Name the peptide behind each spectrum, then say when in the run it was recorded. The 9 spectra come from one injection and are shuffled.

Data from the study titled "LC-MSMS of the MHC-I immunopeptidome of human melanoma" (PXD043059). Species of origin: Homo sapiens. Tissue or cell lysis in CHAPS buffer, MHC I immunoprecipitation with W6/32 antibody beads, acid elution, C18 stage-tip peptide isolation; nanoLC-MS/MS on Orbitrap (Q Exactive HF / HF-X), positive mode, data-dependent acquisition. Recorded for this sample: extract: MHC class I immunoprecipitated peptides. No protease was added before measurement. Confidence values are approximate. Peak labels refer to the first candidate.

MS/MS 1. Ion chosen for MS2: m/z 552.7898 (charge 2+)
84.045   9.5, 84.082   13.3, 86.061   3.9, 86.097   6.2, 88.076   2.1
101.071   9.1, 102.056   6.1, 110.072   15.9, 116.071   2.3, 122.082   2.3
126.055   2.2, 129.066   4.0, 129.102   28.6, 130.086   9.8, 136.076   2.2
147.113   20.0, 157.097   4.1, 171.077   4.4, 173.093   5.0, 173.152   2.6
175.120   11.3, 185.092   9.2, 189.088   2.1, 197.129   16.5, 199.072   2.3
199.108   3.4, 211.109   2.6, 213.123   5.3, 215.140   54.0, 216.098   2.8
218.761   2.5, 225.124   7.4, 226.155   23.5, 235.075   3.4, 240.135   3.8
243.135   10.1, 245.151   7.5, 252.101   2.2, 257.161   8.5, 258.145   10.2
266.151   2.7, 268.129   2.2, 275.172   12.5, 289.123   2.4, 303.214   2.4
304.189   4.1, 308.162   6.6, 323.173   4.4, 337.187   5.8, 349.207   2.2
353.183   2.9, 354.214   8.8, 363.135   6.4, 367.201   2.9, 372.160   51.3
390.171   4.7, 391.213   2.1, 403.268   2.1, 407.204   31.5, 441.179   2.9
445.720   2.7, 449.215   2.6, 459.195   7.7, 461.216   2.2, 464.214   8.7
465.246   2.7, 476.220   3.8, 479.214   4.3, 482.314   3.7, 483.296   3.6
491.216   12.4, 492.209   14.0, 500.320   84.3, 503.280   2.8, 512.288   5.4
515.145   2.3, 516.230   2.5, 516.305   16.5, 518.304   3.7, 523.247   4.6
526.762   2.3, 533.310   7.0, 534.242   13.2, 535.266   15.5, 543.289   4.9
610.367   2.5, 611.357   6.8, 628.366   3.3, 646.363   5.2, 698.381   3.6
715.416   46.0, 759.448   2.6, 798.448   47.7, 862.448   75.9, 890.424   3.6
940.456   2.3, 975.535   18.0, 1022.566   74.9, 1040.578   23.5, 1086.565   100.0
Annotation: 147.11 [y1 +K] | 275.17 [y2 +Q] | 403.27 [y3 +K] | 500.32 [y4 +P] | 715.42 [y6 +SQ] | 862.45 [y7 +M[+15.9949]] | 975.54 [y8 +I] | 243.14 [b2 +EI] | 390.17 [b3 +M[+15.9949]] | 129.10 [y1-H2O] | 130.09 [y1-NH3] | 257.16 [y2-H2O] | 258.15 [y2-NH3] | 482.31 [y4-H2O] | 483.30 [y4-NH3] | 611.36 [y5-NH3] | 698.38 [y6-NH3] | 349.21 [y6-H2O++] | 798.45 [y7-CH4SO] | 225.12 [b2-H2O] | 372.16 [b3-H2O] | 459.20 [b4-H2O] | 940.46 [b8-H2O] | 102.06 [a1] | 215.14 [a2] | 354.21 [internal-QPK] | 363.14 [internal-M[+15.9949]SQ] | 476.22 [internal-IM[+15.9949]SQ] | 84.05 [imm(E-H2O)] | 84.08 [imm(K-NH3)] | 86.10 [imm(L/I)] | 101.07 [imm(Q)]
Sequence: EIM[+15.9949]SQPKQK
Confidence: 99%
tR = 14.0 min

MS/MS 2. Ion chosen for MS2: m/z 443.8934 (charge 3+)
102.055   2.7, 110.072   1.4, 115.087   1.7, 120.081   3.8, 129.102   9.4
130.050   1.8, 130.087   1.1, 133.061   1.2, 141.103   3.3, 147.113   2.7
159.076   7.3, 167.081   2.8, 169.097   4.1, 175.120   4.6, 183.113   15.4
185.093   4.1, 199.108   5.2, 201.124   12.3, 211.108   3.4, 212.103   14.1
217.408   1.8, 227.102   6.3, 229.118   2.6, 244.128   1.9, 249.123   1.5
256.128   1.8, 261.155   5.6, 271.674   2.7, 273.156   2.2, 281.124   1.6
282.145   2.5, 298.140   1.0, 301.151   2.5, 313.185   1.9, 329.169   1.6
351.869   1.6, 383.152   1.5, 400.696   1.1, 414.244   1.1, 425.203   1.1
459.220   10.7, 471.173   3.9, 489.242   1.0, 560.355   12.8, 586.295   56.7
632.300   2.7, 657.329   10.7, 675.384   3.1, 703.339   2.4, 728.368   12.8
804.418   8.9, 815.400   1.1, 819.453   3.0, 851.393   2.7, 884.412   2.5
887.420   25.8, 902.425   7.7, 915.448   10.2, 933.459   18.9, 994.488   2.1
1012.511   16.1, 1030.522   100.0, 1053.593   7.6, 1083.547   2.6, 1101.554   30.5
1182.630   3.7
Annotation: 147.11 [y1 +K] | 560.36 [y4 +ERK] | 675.38 [y5 +D] | 804.42 [y6 +E] | 933.46 [y7 +E] | 1030.52 [y8 +P] | 1101.55 [y9 +A] | 229.12 [b2 +EV] | 129.10 [y1-H2O] | 130.09 [y1-NH3] | 271.67 [y4-H2O++] | 915.45 [y7-H2O] | 1012.51 [y8-H2O] | 1083.55 [y9-H2O] | 1182.63 [y10-H2O] | 211.11 [b2-H2O] | 282.15 [b3-H2O] | 102.06 [a1] | 201.12 [a2] | 141.10 [internal-AP-CO] | 169.10 [internal-AP] | 199.11 [internal-PE-CO] | 227.10 [internal-PE] | 298.14 [internal-APE] | 414.24 [internal-ERK] | 471.17 [internal-PEED]
Sequence: EVAPEEDERKK
Confidence: 99%
tR = 15.7 min

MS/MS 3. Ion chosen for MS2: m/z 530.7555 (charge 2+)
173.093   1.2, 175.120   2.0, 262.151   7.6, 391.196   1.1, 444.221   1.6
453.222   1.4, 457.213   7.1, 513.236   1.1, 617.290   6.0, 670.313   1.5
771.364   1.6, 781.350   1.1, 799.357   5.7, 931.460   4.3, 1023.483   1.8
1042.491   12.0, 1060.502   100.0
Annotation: 175.12 [y1 +R] | 262.15 [y2 +S] | 391.20 [y3 +E] | 617.29 [y5 +PE] | 931.46 [y8 +ASR] | 444.22 [b4] | 670.31 [b6 +PE] | 799.36 [b7 +E] | 781.35 [b7-H2O] | 173.09 [a2] | 771.36 [a7] | 1060.50 [p]
Sequence: EASRPEESR
Confidence: 99%
tR = 12.1 min

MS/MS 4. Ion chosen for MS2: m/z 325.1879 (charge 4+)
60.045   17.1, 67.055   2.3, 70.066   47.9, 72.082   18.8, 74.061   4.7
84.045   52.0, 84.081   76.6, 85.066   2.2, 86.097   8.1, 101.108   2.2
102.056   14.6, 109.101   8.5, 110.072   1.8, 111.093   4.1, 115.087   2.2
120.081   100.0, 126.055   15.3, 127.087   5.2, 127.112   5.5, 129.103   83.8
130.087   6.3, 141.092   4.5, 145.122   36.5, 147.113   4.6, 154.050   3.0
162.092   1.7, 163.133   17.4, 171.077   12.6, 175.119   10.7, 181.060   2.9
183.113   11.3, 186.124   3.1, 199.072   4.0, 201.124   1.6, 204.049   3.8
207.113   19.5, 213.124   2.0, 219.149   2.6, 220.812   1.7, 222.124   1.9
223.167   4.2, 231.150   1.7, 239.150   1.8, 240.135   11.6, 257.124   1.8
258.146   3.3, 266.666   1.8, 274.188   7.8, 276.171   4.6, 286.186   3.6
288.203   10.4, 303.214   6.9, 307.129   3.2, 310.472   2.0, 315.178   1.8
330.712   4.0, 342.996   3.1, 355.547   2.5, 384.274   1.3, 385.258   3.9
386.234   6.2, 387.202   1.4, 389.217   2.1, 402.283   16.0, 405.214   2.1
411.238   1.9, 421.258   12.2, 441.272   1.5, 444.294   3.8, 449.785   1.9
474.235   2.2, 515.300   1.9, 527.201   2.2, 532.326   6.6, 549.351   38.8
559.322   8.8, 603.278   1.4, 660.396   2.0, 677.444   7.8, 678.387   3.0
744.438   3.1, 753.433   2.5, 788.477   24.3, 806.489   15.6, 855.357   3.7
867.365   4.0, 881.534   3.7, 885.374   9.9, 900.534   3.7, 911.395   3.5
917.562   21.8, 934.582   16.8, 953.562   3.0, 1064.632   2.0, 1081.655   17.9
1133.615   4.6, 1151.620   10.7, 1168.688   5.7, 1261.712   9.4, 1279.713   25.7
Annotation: 147.11 [y1 +K] | 74.06 [y1++] | 303.21 [y2 +R] | 402.28 [y3 +V] | 549.35 [y4 +F] | 677.44 [y5 +K] | 806.49 [y6 +E] | 934.58 [y7 +K] | 1081.66 [y8 +F] | 1168.69 [y9 +S] | 1151.62 [b9] | 129.10 [y1-H2O] | 130.09 [y1-NH3] | 286.19 [y2-NH3] | 384.27 [y3-H2O] | 385.26 [y3-NH3] | 532.33 [y4-NH3] | 266.67 [y4-NH3++] | 330.71 [y5-NH3++] | 788.48 [y6-H2O] | 917.56 [y7-NH3] | 1064.63 [y8-NH3] | 199.07 [b2-H2O] | 474.24 [b4-H2O] | 603.28 [b5-H2O] | 1133.62 [b9-H2O] | 102.06 [a1] | 387.20 [internal-FKE-H2O] | 405.21 [internal-FKE] | 60.05 [imm(S)] | 72.08 [imm(V)] | 84.05 [imm(E-H2O)] | 84.08 [imm(K-NH3)] | 101.11 [imm(K)] | 120.08 [imm(F)]
Sequence: ESFKEKFVRK
Confidence: 99%
tR = 27.9 min

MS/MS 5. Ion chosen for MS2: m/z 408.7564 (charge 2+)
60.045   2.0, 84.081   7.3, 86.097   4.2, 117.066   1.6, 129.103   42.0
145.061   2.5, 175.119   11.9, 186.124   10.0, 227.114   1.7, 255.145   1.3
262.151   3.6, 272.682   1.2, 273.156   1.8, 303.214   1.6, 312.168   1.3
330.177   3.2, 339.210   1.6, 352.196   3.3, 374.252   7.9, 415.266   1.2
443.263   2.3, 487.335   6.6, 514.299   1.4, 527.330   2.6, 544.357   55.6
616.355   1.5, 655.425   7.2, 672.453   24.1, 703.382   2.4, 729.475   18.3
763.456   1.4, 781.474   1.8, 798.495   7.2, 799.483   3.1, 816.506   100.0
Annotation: 175.12 [y1 +R] | 303.21 [y2 +K] | 374.25 [y3 +A] | 487.34 [y4 +L] | 544.36 [y5 +G] | 272.68 [y5++] | 672.45 [y6 +K] | 729.48 [y7 +G] | 145.06 [b2 +SG] | 273.16 [b3 +K] | 330.18 [b4 +G] | 443.26 [b5 +L] | 514.30 [b6 +A] | 527.33 [y5-NH3] | 655.43 [y6-NH3] | 255.15 [b3-H2O] | 312.17 [b4-H2O] | 60.05 [a1] | 117.07 [a2] | 415.27 [a5] | 816.51 [p] | 186.12 [internal-GK] | 84.08 [imm(K-NH3)] | 86.10 [imm(L/I)]
Sequence: SGKGLAKR
Confidence: 99%
tR = 12.6 min

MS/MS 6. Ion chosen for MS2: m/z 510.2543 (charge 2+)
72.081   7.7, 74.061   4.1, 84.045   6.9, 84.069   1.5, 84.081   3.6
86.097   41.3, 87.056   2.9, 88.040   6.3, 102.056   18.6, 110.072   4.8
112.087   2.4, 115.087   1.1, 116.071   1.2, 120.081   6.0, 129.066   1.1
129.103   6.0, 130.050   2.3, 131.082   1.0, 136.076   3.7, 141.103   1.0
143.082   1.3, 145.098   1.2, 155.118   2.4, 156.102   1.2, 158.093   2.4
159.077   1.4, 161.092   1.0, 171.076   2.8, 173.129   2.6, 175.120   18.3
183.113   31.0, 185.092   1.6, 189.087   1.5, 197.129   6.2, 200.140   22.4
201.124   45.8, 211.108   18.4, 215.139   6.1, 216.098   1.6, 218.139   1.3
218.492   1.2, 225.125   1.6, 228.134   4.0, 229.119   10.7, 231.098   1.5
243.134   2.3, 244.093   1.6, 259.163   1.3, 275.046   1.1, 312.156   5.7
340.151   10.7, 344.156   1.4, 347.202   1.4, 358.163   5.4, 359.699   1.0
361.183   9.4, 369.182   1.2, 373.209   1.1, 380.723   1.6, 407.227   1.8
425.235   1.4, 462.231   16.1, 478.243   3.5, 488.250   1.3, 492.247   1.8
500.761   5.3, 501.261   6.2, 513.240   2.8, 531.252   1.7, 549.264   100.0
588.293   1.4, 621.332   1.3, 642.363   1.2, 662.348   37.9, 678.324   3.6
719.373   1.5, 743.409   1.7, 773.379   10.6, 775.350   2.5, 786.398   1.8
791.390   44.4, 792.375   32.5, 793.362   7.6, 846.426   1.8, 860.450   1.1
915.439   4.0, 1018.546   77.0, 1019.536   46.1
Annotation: 175.12 [y1 +R] | 361.18 [y3 +GE] | 462.23 [y4 +T] | 549.26 [y5 +S] | 662.35 [y6 +I] | 791.39 [y7 +E] | 229.12 [b2 +EV] | 358.16 [b3 +E] | 158.09 [y1-NH3] | 344.16 [y3-NH3] | 531.25 [y5-H2O] | 773.38 [y7-H2O] | 211.11 [b2-H2O] | 340.15 [b3-H2O] | 102.06 [a1] | 201.12 [a2] | 131.08 [internal-TG-CO] | 159.08 [internal-TG] | 161.09 [internal-ST-CO] | 171.08 [internal-ST-H2O] | 189.09 [internal-ST] | 215.14 [internal-EI-CO] | 225.13 [internal-EI-H2O] | 243.13 [internal-EI] | 72.08 [imm(V)] | 74.06 [imm(T)] | 84.05 [imm(E-H2O)] | 86.10 [imm(L/I)] | 112.09 [imm(R-NH3)]
Sequence: EVEISTGER
Confidence: 99%
tR = 34.9 min

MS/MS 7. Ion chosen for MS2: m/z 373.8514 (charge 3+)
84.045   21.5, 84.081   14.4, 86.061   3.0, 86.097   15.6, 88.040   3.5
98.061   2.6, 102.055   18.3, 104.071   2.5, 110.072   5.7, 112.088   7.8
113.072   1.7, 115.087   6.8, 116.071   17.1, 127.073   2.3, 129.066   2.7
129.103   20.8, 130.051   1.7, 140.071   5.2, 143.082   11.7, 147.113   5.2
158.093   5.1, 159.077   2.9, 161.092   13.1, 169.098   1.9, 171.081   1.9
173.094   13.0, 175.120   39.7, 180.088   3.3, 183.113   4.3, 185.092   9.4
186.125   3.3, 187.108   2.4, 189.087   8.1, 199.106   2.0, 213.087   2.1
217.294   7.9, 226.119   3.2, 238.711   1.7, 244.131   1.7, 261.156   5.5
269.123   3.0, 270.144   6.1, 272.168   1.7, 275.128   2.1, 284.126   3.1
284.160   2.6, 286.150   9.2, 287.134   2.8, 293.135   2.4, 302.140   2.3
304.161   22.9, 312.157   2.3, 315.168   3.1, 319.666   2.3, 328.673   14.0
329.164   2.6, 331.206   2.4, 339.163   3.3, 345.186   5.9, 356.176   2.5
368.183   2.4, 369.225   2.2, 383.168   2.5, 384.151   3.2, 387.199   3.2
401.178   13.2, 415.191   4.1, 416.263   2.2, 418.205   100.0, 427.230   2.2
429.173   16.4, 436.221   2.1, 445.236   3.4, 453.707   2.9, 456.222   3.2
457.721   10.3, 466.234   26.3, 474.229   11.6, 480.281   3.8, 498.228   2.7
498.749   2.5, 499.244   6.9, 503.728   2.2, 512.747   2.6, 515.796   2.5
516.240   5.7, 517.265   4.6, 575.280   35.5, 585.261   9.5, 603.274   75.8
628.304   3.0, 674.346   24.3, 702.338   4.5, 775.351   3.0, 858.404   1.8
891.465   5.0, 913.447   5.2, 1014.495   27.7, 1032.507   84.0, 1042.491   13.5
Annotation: 175.12 [y1 +R] | 304.16 [y2 +E] | 418.21 [y3 +N] | 517.27 [y4 +V] | 775.35 [y6 +EE] | 466.23 [y7++ +R] | 1032.51 [y8 +T] | 189.09 [b2 +ST] | 345.19 [b3 +R] | 474.23 [b4 +E] | 603.27 [b5 +E] | 302.14 [b5++] | 702.34 [b6 +V] | 158.09 [y1-NH3] | 286.15 [y2-H2O] | 287.13 [y2-NH3] | 401.18 [y3-NH3] | 628.30 [y5-H2O] | 913.45 [y7-H2O] | 457.72 [y7-NH3++] | 1014.50 [y8-H2O] | 456.22 [b4-H2O] | 585.26 [b5-H2O] | 293.14 [b5-H2O++] | 161.09 [a2] | 575.28 [a5] | 674.35 [a6] | 387.20 [internal-TRE] | 415.19 [internal-REE] | 516.24 [internal-TREE] | 84.05 [imm(E-H2O)] | 102.06 [imm(E)] | 112.09 [imm(R-NH3)]
Sequence: STREEVNER
Confidence: 99%
tR = 14.4 min

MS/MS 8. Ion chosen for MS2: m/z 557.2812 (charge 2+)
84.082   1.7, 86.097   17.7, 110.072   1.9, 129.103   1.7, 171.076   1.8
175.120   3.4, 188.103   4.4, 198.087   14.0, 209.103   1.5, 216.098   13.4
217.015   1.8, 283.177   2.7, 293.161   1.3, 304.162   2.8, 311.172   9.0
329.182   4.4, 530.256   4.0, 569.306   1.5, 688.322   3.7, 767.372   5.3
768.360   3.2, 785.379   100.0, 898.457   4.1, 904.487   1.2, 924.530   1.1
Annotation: 175.12 [y1 +R] | 304.16 [y2 +E] | 530.26 [y4 +PE] | 688.32 [y6 +GT] | 785.38 [y7 +P] | 898.46 [y8 +I] | 216.10 [b2 +NT] | 329.18 [b3 +I] | 767.37 [y7-H2O] | 768.36 [y7-NH3] | 198.09 [b2-H2O] | 311.17 [b3-H2O] | 188.10 [a2] | 86.10 [imm(L/I)]
Sequence: NTIPGTPEER
Confidence: 99%
tR = 36.9 min

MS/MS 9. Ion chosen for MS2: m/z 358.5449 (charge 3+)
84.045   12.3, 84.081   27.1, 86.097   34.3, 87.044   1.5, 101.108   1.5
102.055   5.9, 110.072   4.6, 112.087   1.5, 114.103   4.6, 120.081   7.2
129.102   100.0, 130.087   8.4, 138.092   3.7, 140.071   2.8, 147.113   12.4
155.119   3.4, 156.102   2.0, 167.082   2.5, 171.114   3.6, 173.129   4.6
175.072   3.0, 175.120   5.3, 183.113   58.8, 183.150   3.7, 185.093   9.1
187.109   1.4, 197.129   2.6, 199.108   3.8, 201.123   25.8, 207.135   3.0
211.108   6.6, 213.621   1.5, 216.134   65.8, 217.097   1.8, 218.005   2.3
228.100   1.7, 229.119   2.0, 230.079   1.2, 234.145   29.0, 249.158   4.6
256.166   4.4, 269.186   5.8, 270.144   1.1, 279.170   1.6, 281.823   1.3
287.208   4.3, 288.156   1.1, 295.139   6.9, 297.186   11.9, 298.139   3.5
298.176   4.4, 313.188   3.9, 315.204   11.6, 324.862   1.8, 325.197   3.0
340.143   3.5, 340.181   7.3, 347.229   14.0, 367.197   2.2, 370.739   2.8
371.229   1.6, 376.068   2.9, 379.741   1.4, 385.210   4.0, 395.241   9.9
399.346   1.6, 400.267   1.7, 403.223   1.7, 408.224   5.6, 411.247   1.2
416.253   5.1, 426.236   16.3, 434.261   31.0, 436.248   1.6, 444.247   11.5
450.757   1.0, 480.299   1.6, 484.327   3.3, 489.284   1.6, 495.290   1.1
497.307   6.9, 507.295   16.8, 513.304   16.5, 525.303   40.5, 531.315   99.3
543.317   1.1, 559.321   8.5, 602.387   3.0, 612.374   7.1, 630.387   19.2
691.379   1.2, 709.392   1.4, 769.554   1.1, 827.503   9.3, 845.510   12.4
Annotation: 147.11 [y1 +K] | 234.15 [y2 +S] | 347.23 [y3 +L] | 434.26 [y4 +S] | 531.32 [y5 +P] | 630.39 [y6 +V] | 379.74 [y7++ +K] | 845.51 [y8 +S] | 229.12 [b2 +EV] | 444.25 [b4 +SK] | 543.32 [b5 +V] | 129.10 [y1-H2O] | 130.09 [y1-NH3] | 216.13 [y2-H2O] | 416.25 [y4-H2O] | 513.30 [y5-H2O] | 612.37 [y6-H2O] | 370.74 [y7-H2O++] | 371.23 [y7-NH3++] | 827.50 [y8-H2O] | 211.11 [b2-H2O] | 298.14 [b3-H2O] | 426.24 [b4-H2O] | 213.62 [b4-H2O++] | 525.30 [b5-H2O] | 709.39 [b7-H2O] | 102.06 [a1] | 201.12 [a2] | 288.16 [a3] | 167.08 [internal-PS-H2O] | 185.09 [internal-PS] | 187.11 [internal-VS] | 197.13 [internal-VP] | 298.18 [internal-PSL] | 315.20 [internal-VSK] | 385.21 [internal-PSLS] | 84.05 [imm(E-H2O)] | 84.08 [imm(K-NH3)] | 86.10 [imm(L/I)] | 101.11 [imm(K)]
Sequence: EVSKVPSLSK
Confidence: 99%
tR = 36.4 min